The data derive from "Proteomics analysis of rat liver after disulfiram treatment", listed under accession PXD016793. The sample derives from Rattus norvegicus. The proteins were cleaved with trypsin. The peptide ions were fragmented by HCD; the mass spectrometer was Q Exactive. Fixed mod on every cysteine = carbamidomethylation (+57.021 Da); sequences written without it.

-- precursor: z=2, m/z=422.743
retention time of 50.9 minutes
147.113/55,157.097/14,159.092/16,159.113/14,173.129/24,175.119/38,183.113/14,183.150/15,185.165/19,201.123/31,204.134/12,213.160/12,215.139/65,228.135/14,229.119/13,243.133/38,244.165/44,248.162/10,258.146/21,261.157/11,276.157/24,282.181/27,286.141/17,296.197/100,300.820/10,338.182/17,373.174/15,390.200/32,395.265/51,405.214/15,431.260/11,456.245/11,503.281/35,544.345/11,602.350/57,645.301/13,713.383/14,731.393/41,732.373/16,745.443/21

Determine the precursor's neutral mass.
Using (m/z − 1.00728) × 2, the mass is 843.471 Da.

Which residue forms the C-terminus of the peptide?
That is lysine (K).

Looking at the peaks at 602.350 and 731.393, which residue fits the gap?
Peak-to-peak difference 129.043; matches glutamate (E), residue mass 129.043.

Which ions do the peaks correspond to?
147.113 y1; 215.139 a2; 243.133 b2; 258.146 y2-H2O; 276.157 y2; 373.174 y3-NH3; 390.200 y3; 456.245 int. EVLN; 503.281 y4; 602.350 y5; 713.383 y6-H2O; 731.393 y6

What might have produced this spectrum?
IEVLNEK
Confidence in the match: high, 99%

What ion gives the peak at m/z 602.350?
m/z: 602.350 | Ion: y5 | Description: the last 5 residues (VLNEK), charge 1+

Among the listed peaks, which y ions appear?
y1, y2, y3, y4, y5 and y6.